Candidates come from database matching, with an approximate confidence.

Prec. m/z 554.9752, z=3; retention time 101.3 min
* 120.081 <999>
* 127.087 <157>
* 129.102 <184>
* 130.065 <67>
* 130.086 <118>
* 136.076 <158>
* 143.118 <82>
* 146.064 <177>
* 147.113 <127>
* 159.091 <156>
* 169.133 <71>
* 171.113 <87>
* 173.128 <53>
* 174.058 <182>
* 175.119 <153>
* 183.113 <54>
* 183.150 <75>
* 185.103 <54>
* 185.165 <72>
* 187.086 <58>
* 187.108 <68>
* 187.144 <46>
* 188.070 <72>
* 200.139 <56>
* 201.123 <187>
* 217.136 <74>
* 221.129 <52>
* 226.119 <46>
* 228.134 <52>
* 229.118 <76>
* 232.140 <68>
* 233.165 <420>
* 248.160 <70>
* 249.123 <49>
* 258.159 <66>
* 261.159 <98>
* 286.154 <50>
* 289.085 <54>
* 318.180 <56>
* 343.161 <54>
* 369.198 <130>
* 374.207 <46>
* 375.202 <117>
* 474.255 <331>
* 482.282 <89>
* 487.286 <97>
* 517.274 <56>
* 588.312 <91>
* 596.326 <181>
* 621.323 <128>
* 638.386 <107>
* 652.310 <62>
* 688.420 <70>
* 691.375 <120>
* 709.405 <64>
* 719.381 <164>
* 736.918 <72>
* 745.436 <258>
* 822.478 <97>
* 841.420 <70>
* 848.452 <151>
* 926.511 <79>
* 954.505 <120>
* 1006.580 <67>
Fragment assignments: 175.119 y1 +R, 232.140 y2 +G, 369.198 y3 +H, 185.103 y3^2, 482.282 y4 +I, 596.326 y5 +N, 709.405 y6 +I, 1006.580 y9 +PSL, 638.386 y11^2 +LR, 745.436 y13^2 +DV, 174.058 b1 +[Acetyl]-M, 289.085 b2 +D, 841.420 b7, 954.505 b8 +L, 736.918 y13-NH3^2, 146.064 a1, 926.511 a8
Best candidate: [Acetyl]-MDVLRPSLINIHGR (prob. 99%)
Modifications: acetylation on the N-terminus
Calculated mass: 1661.9035 Da
Error: +0.1 ppm
Explained intensity: 25%
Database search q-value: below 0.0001
Source protein: Activating signal cointegrator 1 complex subunit 1 (ASCC1, E6ZHI9)
Species: Dicentrarchus labrax
Measured neutral mass: 1661.904 Da
Order not shown by the fragments: L4-R5, P6-S7

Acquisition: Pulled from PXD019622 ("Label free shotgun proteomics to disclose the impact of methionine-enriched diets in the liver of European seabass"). Sample source (organism): Dicentrarchus labrax. The protease here was trypsin. Source instrument: Q Exactive.